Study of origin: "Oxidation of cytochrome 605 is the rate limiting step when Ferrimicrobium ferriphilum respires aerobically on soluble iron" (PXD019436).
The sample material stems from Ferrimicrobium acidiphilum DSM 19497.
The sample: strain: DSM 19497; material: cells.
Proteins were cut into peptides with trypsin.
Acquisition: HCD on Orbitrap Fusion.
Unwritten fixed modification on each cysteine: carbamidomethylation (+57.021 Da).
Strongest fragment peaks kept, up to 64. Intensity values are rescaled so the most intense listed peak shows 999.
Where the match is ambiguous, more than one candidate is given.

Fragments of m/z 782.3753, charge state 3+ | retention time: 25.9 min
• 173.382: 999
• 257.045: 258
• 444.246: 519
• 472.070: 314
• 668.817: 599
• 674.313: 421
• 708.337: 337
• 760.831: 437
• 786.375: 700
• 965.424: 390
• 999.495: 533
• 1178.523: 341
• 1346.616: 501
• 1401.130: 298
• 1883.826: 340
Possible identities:
1. KSEVPVQACPANVEQM[+15.9949]GLDEK (prob. 90%)
Backbone bonds with an ion: 5 of 20 | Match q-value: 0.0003 | Taxon: Ferrimicrobium acidiphilum | Precursor neutral mass: 2344.104 Da | Residues the ladder does not order: K1-V4, P5-C9, P10-A11, N12-V13, E14-Q15, M16-K21
What each peak is: {"b9": 999.495, "b4": 444.246, "y12": 1346.616, "y8": 965.424, "y10": 1178.523, "y17-H2O": 1883.826, "y6": 708.337}